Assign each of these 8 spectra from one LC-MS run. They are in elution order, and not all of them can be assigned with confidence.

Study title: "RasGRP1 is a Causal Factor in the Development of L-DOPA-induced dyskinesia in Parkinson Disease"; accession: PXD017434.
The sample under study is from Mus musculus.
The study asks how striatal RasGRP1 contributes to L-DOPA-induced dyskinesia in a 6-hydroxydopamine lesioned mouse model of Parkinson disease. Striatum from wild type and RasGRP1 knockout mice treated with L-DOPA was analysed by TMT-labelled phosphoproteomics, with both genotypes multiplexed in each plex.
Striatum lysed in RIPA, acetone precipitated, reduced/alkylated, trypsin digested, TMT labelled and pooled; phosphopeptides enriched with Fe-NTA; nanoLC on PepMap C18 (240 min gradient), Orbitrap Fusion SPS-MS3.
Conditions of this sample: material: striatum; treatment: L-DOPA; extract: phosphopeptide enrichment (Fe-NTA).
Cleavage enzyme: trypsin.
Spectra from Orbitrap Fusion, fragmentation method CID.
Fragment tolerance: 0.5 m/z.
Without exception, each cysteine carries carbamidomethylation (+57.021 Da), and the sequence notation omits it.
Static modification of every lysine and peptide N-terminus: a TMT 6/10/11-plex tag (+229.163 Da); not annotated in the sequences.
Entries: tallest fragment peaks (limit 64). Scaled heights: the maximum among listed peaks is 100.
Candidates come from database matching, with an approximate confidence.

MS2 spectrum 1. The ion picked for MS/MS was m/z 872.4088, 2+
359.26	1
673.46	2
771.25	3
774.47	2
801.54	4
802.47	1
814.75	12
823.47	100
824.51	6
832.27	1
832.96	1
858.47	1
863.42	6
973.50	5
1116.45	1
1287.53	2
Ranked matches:
* RLETEDTSGS(ph)PSR | moderate
* RLETEDTS(ph)GSPSR | very weak
* RLETEDT(ph)SGSPSR | very weak
Same sequence; the site is what is uncertain.
Marked peaks under the best match: precursor-98^2+ 823.47 | precursor-18^2+ 863.42 | b6 973.50 | y7 771.25 | y7-98 673.46 | b10-98 1287.53 | b5 858.47 | y3 359.26 | y10 1116.45

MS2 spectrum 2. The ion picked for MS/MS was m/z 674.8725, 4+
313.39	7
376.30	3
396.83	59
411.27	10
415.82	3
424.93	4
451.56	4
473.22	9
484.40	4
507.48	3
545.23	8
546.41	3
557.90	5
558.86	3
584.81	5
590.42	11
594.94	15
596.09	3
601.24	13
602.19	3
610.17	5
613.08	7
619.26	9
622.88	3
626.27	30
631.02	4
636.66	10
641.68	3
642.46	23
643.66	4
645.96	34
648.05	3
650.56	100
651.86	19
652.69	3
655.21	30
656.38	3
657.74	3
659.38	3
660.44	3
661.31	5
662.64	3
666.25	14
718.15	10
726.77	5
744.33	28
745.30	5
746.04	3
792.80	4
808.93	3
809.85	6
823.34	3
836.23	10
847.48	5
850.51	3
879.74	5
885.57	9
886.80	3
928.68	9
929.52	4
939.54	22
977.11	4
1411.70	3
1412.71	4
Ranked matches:
* AEDGAAPSPSSET(ph)PKKK | moderate
* AEDGAAPSPSS(ph)ETPKKK | very weak
* AEDGAAPS(ph)PSSETPKKK | very weak
* AEDGAAPSPS(ph)SETPKKK | very weak
Same sequence; the site is what is uncertain.
Marked peaks under the best match: precursor-98^4+ 650.56 | y11-18^3+ 645.96 | b5-18 655.21 | b6 744.33 | y11^3+ 651.86 | y9^3+ 590.42 | y14^3+ 718.15 | y9-98^2+ or y8^2+ 836.23 | y11-98^3+ or y10^3+ 619.26 | y10^2+ 928.68 | b3 545.23 | b6 isotope 745.30 | y10-98^2+ 879.74 | y11^2+ 977.11 | b7-18 823.34 | b13-98 1411.70 | b5-18 isotope 656.38 | b3 isotope 546.41 | y1 376.30

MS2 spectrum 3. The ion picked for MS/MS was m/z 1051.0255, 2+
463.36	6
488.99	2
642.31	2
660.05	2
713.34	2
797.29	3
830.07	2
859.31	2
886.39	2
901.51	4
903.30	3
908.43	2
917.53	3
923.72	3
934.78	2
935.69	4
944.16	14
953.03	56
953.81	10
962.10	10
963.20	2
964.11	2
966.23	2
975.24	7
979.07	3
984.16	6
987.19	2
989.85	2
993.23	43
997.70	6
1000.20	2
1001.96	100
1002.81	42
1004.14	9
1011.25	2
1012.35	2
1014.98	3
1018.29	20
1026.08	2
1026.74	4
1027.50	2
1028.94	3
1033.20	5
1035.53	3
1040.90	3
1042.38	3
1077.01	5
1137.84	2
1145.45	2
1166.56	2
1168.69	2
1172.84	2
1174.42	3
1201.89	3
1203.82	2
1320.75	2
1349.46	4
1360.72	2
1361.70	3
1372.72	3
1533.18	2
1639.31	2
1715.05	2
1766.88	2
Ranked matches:
* S(ph)S(ph)SISSIDKDSK | very weak
* S(ph)SSISS(ph)IDKDSK | very weak
* S(ph)SS(ph)ISSIDKDSK | very weak
* S(ph)SSIS(ph)SIDKDSK | very weak
Same sequence; the site is what is uncertain.
Marked peaks under the best match: precursor-98^2+ 1001.96 | y2 463.36 | y4 935.69 | y4-18 917.53 | b9-98^2+ 713.34 | b8 1166.56

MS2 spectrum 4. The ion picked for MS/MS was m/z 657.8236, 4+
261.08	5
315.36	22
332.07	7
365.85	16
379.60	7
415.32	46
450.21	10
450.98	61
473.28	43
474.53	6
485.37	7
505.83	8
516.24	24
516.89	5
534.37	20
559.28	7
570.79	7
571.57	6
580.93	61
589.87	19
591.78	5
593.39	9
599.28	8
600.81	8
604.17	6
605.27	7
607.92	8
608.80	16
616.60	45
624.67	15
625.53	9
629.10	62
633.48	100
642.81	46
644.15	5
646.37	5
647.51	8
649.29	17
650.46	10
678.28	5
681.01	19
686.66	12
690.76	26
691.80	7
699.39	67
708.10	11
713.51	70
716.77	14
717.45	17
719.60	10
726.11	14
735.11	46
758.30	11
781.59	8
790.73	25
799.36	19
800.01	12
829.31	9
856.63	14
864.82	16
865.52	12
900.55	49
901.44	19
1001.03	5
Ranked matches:
* EAEAQAAMEANSEGS(ph)LTRPK | strong
* EAEAQAAMEANSEGSLT(ph)RPK | very weak
Same sequence; the site is what is uncertain.
Cleavages seen: 13 of 19
Marked peaks under the best match: precursor-98^4+ 633.48 | y10^2+ 699.39 | y3 629.10 | b9^2+ 580.93 | y14^2+ or b7 900.55 | b6^2+ 415.32 | y11^2+ 735.11 | b10^2+ 616.60 | y2 473.28 | y3^2+ 315.36 | y7^2+ 534.37 | y12^2+ 799.36 | y4^2+ 365.85 | y13^2+ 864.82 | b12^2+ 716.77 | b5 758.30 | b6 829.31 | y9-98^2+ 593.39 | y6^2+ 505.83 | y14^3+ 600.81 | b13^2+ 781.59 | y7-98^2+ 485.37 | b3 559.28

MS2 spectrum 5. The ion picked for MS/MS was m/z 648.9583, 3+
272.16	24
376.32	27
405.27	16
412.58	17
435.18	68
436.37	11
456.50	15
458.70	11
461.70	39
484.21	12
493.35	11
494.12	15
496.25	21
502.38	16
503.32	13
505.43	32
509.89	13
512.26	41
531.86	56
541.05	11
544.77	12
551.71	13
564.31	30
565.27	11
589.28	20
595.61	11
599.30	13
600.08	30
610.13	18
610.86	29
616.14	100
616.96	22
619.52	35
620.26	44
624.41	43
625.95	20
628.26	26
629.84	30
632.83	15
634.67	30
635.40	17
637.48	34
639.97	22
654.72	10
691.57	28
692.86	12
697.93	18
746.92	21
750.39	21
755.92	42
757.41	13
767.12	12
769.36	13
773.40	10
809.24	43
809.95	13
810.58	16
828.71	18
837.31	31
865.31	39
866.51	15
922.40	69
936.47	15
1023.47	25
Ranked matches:
* SS(ph)PPMLSADDAEYPR | moderate
* S(ph)SPPMLSADDAEYPR | very weak
Same sequence; the site is what is uncertain.
Marked peaks under the best match: precursor-98^3+ 616.14 | b6 922.40 | y3 435.18 | b8-18^2+ 531.86 | b5 809.24 | b12^2+ 755.92 | y9^2+ 512.26 | y7 865.31 | b7^2+ 505.43 | b13^2+ 837.31 | y4 564.31 | y9 1023.47 | y2 272.16 | y6 750.39 | b12-18^2+ 746.92 | b7-18^2+ 496.25 | b9-18^2+ 589.28 | y5 635.40 | y7 isotope 866.51 | b7-98^2+ 456.50 | y8 936.47 | b2 484.21 | y3 isotope 436.37 | y4 isotope 565.27

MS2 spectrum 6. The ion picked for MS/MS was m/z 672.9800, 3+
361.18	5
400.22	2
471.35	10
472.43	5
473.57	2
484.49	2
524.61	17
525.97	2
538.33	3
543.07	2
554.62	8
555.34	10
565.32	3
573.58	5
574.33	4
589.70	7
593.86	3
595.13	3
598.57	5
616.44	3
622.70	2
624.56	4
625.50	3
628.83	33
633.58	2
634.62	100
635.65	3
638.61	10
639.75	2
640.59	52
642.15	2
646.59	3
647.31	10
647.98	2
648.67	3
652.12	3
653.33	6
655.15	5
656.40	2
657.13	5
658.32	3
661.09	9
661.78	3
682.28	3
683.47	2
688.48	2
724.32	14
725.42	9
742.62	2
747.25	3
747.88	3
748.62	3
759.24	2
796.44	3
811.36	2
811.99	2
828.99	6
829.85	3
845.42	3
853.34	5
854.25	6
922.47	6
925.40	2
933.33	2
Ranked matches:
* VAAPSSS(ph)PSAEAEYWR | moderate
* VAAPSSSPS(ph)AEAEYWR | very weak
Same sequence; the site is what is uncertain.
Marked peaks under the best match: precursor-98^3+ 640.59 | y5 724.32 | y10^2+ or b11-18^2+ 638.61 | b3 471.35 | b11^2+ 647.31 | y9^2+ 554.62 | y4 653.33 | y6 853.34 | y2 361.18 | b2 400.22

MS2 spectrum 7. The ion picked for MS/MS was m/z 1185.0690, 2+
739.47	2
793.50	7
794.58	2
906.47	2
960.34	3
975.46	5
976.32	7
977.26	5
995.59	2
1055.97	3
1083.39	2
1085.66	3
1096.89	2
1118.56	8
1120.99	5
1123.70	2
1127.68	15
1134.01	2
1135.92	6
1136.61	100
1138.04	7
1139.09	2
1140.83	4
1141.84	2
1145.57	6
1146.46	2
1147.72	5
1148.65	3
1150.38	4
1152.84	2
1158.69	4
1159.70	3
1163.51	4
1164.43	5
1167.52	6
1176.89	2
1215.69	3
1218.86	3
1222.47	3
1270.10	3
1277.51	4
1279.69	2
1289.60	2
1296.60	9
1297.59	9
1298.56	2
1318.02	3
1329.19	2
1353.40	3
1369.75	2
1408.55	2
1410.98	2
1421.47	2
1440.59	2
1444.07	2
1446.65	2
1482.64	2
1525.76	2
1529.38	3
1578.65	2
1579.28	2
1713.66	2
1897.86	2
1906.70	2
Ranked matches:
* ESSPLYS(ph)PGFSDSTSAAK | weak
* ESSPLYSPGFS(ph)DSTSAAK | very weak
Same sequence; the site is what is uncertain.
Marked peaks under the best match: y11 1296.60 | y11 isotope 1297.59 | y6 793.50 | b7-98 975.46 | b6 906.47 | y8 995.59 | y6 isotope 794.58

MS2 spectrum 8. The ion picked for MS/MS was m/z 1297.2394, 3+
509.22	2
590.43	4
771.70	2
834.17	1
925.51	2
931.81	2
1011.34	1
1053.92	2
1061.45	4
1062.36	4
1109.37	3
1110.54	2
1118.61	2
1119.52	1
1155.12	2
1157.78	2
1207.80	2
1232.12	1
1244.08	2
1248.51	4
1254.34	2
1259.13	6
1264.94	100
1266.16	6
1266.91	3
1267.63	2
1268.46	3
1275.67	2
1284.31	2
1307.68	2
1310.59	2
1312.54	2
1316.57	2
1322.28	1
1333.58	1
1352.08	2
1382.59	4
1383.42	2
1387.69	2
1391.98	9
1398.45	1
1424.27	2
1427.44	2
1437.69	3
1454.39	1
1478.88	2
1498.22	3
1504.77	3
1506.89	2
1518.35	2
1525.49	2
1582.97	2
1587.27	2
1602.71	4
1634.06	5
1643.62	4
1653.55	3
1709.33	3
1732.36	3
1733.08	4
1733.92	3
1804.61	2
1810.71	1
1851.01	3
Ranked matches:
* VPT(ph)EEEDGSSLEADMECPNQRPTESSDVDK | weak
* VPTEEEDGSS(ph)LEADMECPNQRPTESSDVDK | very weak
* VPTEEEDGS(ph)SLEADMECPNQRPTESSDVDK | very weak
Same sequence; the site is what is uncertain.
Marked peaks under the best match: y16^2+ 1061.45 | y3 590.43 | y29-98^2+ 1732.36 | b13 1653.55 | a10 1312.54 | b3-98 509.22 | b7-98 1011.34